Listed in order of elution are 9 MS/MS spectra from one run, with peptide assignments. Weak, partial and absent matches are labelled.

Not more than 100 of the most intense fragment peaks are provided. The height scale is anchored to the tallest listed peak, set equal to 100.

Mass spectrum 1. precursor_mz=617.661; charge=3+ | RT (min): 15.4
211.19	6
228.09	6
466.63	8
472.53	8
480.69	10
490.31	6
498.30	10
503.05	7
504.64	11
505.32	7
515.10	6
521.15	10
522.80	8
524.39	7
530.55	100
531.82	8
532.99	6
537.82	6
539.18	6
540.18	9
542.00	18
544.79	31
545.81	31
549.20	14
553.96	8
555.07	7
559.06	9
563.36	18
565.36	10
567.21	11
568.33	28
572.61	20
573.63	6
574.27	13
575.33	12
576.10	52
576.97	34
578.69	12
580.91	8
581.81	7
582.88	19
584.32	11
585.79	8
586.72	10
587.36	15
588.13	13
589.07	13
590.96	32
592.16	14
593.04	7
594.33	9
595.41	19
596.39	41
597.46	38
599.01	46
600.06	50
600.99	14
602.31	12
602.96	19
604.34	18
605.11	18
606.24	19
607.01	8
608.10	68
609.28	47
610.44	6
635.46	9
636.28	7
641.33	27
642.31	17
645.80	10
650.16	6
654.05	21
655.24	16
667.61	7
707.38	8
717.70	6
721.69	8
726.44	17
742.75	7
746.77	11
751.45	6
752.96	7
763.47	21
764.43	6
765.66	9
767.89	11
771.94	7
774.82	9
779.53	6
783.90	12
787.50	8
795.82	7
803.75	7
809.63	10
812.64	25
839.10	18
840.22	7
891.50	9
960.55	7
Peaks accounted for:
635.46: y5
763.47: y6
891.50: y7
563.36: y9²⁺
812.64: y13²⁺
228.09: b2
726.44: b6
960.55: b8
480.69: b8²⁺
544.79: b9²⁺
839.10: b14²⁺
211.19: b2-NH3
600.06: b10-H2O²⁺
764.43: y6 isotope
Putative IDs:
#1 ARPESK(+57.02)PHKQMLSER | weak
#2 ARPE(+57.02)SKPHKQMLSER | very weak
#3 (+57.02)-ARPESKPHKQMLSER | very weak
The fragments leave the site open.

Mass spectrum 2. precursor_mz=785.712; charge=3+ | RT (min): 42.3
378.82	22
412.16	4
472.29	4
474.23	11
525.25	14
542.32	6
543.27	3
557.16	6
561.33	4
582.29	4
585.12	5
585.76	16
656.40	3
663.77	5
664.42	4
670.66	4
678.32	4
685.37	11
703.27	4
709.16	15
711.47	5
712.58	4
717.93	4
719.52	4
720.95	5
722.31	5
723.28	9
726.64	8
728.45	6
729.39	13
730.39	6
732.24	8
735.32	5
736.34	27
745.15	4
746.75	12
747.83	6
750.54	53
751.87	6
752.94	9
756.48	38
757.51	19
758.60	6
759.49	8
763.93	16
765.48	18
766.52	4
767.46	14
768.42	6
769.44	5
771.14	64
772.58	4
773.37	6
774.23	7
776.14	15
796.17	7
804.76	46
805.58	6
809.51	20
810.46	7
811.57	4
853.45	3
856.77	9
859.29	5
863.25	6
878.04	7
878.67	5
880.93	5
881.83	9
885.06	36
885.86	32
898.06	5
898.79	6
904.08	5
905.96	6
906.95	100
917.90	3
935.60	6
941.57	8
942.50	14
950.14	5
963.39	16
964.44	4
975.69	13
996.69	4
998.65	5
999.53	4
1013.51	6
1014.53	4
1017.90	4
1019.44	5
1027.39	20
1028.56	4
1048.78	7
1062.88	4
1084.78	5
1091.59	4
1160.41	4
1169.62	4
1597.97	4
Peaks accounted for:
998.65: y8
750.54: y13²⁺
898.06: y16²⁺
941.57: y17²⁺
709.16: y19³⁺
474.23: b4
561.33: b5
856.77: b8
585.76: b11²⁺
1027.39: b19²⁺
685.37: b19³⁺
728.45: y6-H2O
729.39: y6-NH3 or a7
Putative IDs:
#1 ETSRSVPVTDPTSHN(+0.98)SEINQR | moderate
#2 ETSRSVPVTDPTSHNSEIN(+0.98)QR | very weak
The fragments leave the site open.
Protein: EF-hand calcium-binding domain-containing protein 8 (Efcab8, Q8C9R9)
Residues: 84-104

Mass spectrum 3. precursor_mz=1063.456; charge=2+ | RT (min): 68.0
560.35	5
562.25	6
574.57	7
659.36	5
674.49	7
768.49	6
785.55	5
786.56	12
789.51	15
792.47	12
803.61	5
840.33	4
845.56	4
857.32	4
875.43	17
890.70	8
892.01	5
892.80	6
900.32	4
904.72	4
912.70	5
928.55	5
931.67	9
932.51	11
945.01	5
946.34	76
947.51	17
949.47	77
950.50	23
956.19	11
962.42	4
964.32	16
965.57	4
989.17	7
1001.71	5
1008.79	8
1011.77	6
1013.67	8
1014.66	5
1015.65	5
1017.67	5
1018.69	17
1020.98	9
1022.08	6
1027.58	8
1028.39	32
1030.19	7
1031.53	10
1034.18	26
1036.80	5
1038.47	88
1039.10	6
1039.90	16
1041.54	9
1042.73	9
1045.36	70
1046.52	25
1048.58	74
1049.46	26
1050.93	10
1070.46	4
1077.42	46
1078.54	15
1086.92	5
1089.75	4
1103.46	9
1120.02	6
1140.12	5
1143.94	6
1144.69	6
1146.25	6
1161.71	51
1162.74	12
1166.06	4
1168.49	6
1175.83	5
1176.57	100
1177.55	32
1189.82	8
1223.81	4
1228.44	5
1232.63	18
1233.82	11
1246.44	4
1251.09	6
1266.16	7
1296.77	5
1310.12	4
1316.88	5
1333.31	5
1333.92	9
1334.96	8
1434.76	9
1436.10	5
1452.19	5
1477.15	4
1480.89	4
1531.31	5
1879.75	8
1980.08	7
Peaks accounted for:
560.35: y6
674.49: y7
789.51: y8
949.47: y9
1048.58: y10
1161.71: y11
1232.63: y12
1333.92: y13
1434.76: y14
932.51: y9-NH3
1031.53: y10-NH3
1144.69: y11-NH3
950.50: y9 isotope
1049.46: y10 isotope
1162.74: y11 isotope
1233.82: y12 isotope
1334.96: y13 isotope
Putative IDs:
#1 (+43.01)-C(+57.02)DEDETTALVC(+57.02)DNGSGLVK | moderate

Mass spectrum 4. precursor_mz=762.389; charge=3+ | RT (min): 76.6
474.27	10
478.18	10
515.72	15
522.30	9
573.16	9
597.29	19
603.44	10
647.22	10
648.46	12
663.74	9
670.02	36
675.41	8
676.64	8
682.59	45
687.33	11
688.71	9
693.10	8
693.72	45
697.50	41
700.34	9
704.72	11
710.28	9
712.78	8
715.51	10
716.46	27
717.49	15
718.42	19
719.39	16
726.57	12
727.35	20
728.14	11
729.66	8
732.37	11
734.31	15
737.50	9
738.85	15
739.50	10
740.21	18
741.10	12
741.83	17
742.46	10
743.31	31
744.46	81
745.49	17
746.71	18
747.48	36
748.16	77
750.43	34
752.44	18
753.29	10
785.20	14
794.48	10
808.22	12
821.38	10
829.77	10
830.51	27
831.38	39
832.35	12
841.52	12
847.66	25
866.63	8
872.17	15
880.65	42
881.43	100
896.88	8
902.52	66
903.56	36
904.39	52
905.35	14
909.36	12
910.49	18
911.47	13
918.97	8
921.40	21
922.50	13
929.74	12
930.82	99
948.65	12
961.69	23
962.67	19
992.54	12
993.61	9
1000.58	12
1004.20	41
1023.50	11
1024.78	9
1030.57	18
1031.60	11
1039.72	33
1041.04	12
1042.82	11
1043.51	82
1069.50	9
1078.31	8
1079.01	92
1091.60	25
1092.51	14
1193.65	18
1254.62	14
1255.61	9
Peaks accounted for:
474.27: y3
603.44: y4
716.46: y5
831.38: y6
902.52: y7
1030.57: y8
1193.65: y9
647.22: y10²⁺
682.59: y11²⁺
740.21: y12²⁺
847.66: y14²⁺
904.39: y15²⁺
961.69: y16²⁺
1043.51: y17²⁺
1079.01: y18²⁺
478.18: b4
921.40: b8
992.54: b9
1091.60: b10
1254.62: b11
785.20: b14²⁺
841.52: b15²⁺
717.49: y5 isotope
832.35: y6 isotope
903.56: y7 isotope
922.50: b8 isotope
993.61: b9 isotope
1031.60: y8 isotope
1092.51: b10 isotope
1255.61: b11 isotope
Putative IDs:
#1 KAYDLQSDAVYKADLEWLR selected as M+1 | weak
#2 KAYDLQ(+0.98)SDAVYKADLEWLR | very weak
The 1 Da shift has two readings: isotope or deamidation.

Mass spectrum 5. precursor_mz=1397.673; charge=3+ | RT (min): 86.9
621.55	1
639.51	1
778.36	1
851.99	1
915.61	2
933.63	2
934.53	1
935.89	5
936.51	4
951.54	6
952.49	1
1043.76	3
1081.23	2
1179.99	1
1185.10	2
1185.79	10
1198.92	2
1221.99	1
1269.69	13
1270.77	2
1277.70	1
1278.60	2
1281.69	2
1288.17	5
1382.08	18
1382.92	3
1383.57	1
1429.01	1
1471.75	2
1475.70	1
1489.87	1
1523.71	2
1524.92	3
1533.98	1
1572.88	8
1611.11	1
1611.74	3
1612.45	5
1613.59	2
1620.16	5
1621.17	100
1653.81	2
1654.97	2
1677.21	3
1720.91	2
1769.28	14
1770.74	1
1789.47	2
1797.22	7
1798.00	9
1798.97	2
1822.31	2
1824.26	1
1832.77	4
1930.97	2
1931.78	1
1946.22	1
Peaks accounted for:
935.89: y16²⁺
1185.79: y20²⁺
1269.69: y22²⁺
1382.08: y24²⁺
1523.71: y26²⁺
1621.17: y28²⁺
1081.23: y28³⁺
1769.28: y31²⁺
1797.22: y32²⁺
1832.77: y33²⁺
1930.97: y35²⁺
951.54: b11
1653.81: b17
1611.74: y28-H2O²⁺
952.49: b11 isotope
1654.97: b17 isotope
Putative IDs:
#1 GVSSPVAGPAQPPPWPQPAPWSQ(+0.98)PAFYDSSEQIASRDER | moderate
#2 GVSSPVAGPAQPPPWPQPAPWSQPAFYDSSEQ(+0.98)IASRDER | very weak
The fragments leave the site open.

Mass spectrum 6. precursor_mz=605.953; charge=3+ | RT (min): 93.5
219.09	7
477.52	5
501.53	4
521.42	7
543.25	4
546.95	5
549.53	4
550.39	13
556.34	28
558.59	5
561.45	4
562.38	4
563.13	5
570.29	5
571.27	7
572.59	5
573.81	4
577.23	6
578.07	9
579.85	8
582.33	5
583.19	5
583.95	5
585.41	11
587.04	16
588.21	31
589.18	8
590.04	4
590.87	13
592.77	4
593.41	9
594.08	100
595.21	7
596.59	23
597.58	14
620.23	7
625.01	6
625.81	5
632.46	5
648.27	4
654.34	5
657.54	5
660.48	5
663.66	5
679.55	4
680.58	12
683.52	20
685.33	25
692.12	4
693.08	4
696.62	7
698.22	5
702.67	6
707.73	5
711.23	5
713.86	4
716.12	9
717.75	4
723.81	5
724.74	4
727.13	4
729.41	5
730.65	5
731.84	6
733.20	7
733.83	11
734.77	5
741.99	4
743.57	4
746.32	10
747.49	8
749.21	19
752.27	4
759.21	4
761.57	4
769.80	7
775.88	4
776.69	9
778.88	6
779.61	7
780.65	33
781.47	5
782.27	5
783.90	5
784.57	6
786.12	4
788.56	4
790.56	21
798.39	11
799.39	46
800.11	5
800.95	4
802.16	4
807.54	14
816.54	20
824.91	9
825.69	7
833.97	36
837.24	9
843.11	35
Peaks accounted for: none
Putative IDs: none found

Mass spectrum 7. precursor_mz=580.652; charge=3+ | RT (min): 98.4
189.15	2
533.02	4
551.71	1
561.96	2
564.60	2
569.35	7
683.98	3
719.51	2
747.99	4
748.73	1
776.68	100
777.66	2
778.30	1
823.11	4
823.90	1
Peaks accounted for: none
Putative IDs: no reliable match

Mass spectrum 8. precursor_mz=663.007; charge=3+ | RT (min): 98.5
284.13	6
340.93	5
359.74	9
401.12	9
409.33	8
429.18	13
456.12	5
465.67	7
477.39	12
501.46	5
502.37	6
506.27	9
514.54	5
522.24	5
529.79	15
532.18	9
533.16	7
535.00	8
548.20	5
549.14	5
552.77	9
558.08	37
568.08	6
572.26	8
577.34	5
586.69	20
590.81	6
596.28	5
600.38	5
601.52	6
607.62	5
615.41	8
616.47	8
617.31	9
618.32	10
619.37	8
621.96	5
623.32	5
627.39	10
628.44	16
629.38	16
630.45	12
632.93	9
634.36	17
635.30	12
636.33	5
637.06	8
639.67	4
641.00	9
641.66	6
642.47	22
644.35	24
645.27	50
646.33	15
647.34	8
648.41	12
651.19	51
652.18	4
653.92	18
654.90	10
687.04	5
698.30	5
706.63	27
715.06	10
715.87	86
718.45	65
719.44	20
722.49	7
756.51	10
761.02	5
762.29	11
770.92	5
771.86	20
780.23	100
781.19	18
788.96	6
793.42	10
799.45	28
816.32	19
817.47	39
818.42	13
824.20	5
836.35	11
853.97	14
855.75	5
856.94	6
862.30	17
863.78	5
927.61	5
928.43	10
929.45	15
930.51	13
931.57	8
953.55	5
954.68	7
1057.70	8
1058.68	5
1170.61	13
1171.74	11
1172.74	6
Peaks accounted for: none
Putative IDs: no peptide assigned

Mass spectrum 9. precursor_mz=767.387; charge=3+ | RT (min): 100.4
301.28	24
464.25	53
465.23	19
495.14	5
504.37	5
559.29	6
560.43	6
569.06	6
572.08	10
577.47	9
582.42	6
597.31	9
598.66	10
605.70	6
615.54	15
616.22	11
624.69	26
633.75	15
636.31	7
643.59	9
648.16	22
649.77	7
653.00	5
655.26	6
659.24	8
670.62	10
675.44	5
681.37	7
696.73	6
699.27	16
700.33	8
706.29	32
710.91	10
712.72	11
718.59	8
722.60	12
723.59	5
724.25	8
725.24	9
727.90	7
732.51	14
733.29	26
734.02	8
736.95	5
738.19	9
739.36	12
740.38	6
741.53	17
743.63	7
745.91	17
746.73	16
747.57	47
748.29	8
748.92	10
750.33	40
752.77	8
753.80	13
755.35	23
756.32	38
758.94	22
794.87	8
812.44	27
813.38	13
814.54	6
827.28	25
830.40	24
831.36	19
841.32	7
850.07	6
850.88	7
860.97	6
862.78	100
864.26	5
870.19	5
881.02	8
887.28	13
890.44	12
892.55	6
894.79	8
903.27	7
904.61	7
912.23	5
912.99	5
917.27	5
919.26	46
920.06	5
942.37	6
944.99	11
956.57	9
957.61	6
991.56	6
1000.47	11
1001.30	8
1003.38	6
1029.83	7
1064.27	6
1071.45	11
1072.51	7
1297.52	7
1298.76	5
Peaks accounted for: none
Putative IDs: unassigned

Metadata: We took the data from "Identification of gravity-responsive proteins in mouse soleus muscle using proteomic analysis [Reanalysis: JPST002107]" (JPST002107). The sample was prepared from Mus musculus. enzyme=trypsin. These are CID spectra acquired on LTQ Orbitrap Elite. Fragments were measured at unit resolution, so match them within 0.5 m/z.